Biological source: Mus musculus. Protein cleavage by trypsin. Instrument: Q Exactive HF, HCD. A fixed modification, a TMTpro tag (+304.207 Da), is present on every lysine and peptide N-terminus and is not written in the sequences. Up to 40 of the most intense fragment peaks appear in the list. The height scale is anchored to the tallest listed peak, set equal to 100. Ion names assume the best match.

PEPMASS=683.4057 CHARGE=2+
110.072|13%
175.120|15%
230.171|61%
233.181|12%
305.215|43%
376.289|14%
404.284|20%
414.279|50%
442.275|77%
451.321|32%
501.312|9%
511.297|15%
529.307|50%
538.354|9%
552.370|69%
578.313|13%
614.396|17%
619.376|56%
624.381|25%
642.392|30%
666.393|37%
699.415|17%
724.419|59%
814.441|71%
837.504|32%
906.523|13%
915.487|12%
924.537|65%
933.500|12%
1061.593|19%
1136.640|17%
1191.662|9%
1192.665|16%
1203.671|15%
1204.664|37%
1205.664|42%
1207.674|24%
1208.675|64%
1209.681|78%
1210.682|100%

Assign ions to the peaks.
451.321 is y(1) +K, 552.370 is y(2) +T, 724.419 is y(4) +GD, 837.504 is y(5) +I, 924.537 is y(6) +S, 442.275 is b(1) +H, 529.307 is b(2) +S, 642.392 is b(3) +I, 699.415 is b(4) +G, 814.441 is b(5) +D, 915.487 is b(6) +T, 906.523 is y(6)-18, 511.297 is b(2)-18, 624.381 is b(3)-18, 414.279 is a(1), 501.312 is a(2), 614.396 is a(3), 110.072 is imm(H), 305.215 is tag ion

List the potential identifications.
HSIGDTK
How sure: 0.99

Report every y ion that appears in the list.
y1, y2, y4, y5 and y6.